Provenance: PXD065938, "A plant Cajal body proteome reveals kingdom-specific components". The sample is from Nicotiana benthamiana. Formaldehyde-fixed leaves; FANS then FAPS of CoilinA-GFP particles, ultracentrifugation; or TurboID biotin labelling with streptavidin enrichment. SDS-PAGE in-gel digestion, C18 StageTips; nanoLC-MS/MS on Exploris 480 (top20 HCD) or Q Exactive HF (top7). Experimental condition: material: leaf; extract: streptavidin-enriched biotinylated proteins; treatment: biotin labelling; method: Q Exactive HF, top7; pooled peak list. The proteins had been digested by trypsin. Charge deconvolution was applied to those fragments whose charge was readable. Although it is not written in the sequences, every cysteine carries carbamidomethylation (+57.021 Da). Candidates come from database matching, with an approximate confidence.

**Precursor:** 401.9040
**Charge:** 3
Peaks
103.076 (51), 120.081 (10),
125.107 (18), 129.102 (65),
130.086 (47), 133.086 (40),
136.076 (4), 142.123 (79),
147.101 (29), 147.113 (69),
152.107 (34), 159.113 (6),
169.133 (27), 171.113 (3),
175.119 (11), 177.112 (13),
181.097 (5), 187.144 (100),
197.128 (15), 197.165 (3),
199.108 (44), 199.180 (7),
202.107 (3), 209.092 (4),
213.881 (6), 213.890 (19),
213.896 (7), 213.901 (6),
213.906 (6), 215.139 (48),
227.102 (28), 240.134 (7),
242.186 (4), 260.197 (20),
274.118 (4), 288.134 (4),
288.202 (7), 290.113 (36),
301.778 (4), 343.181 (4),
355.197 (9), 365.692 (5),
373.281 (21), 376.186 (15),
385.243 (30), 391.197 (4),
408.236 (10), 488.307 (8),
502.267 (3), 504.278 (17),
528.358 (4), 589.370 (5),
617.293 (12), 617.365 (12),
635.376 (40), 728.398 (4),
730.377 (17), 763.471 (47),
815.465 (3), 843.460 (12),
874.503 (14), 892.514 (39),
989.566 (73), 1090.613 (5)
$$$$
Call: LTPEKFDLLK
Est. probability: 99%
Mods: none
Elemental formula: C57H94N12O16
Matched intensity: 61%
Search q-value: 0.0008
Precursor neutral mass: 1202.690 Da
Fragment matches: 120.081 immonium F | 129.102 y1-H2O | 130.086 y1-NH3 | 147.113 y1 | 171.113 int. TP-CO | 181.097 int. TP-H2O | 187.144 y3++ | 197.128 b2-H2O | 199.108 int. TP | 209.092 int. PE-H2O | 215.139 b2 | 227.102 int. PE | 242.186 y2-H2O | 260.197 y2 | 355.197 int. PEK | 373.281 y3 | 376.186 int. FDL | 391.197 int. KFD | 488.307 y4 | 502.267 int. PEKF | 504.278 int. KFDL | 617.293 int. PEKFD | 617.365 y5-H2O | 635.376 y5 | 730.377 int. PEKFDL | 763.471 y6 | 874.503 y7-H2O | 892.514 y7 | 989.566 y8 | 1090.613 y9